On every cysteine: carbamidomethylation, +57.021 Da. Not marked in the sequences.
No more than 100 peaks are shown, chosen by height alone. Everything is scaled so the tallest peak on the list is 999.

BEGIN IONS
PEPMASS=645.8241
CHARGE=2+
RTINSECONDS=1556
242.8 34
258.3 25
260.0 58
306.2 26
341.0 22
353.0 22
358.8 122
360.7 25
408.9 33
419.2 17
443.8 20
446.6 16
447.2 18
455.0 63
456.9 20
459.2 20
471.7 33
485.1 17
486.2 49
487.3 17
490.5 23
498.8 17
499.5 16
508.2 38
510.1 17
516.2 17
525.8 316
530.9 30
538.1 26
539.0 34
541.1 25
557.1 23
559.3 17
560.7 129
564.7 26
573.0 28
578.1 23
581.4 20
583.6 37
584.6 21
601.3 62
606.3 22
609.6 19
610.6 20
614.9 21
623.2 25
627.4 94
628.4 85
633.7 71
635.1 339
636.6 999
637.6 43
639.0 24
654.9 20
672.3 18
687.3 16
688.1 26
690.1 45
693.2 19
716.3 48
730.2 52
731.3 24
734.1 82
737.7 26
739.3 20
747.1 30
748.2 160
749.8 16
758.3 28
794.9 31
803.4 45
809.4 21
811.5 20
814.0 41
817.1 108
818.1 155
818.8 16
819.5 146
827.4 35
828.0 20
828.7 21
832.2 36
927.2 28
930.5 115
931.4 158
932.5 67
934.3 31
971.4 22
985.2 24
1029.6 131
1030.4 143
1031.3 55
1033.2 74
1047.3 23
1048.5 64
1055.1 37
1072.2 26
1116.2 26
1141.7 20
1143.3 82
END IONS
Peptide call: QETLALGNMDAK (secure)
Formula: C53H91N15O20S
Monoisotopic mass: 1289.6286 Da
Error: +3.9 ppm
Cleavages seen: 6 of 11
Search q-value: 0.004
From protein: GDP-mannose 4,6-dehydratase (gmd, A0A2T5IQ36)
Taxon: Trichococcus patagoniensis
Stretches of unproven order: Q1-T3, M9-K12
Ions assigned:
636.6 → precursor-H2O 2+
635.1 → y6
748.2 → y7
819.5 → y8
358.8 → b3
455.0 → b4-NH3
730.2 → y7-H2O
827.4 → b8
731.3 → y7-H2O isotope
578.1 → y5
341.0 → b3-H2O

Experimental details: Species sampled: Trichococcus patagoniensis. The enzyme used for digestion was trypsin. MS instrument: LTQ Orbitrap | fragmentation: CID. The fragment scans are low resolution (about ±0.5 m/z).